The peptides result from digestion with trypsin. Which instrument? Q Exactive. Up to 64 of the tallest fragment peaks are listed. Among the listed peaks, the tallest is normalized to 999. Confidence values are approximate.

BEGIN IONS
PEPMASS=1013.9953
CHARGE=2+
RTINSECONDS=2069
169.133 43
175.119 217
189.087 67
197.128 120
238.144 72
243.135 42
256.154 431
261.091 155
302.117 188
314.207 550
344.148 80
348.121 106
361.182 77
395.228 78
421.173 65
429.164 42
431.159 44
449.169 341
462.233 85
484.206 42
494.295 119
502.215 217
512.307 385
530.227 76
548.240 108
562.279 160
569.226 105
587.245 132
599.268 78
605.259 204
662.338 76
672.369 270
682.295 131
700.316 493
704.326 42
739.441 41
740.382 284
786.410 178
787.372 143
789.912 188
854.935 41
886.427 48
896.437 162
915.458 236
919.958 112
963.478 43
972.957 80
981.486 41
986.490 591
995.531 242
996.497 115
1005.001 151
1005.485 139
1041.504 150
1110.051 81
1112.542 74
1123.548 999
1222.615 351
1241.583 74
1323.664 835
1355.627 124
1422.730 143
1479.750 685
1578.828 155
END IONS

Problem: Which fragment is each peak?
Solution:
mz,ion
175.119,y1
361.182,y3
462.233,y4
672.369,y6
786.410,y7
915.458,y8
986.490,y9
1123.548,y10
562.279,y10++
1222.615,y11
1323.664,y12
662.338,y12++
1422.730,y13
1479.750,y14
740.382,y14++
1578.828,y15
789.912,y15++
919.958,y17++
963.478,y18++
189.087,b2
449.169,b4
548.240,b5
605.259,b6
704.326,b7
1041.504,b10
1112.542,b11
1241.583,b12
1355.627,b13
302.117,b3-H2O
431.159,b4-H2O
530.227,b5-H2O
587.245,b6-H2O
787.372,b8-H2O
886.427,b9-H2O
421.173,a4
1005.001,prec-H2O++
1005.485,prec-NH3++
261.091,int. ME
348.121,int. SME

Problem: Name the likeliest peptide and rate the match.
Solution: TSMEVGVTVHAENPLTGER (confident, 99%)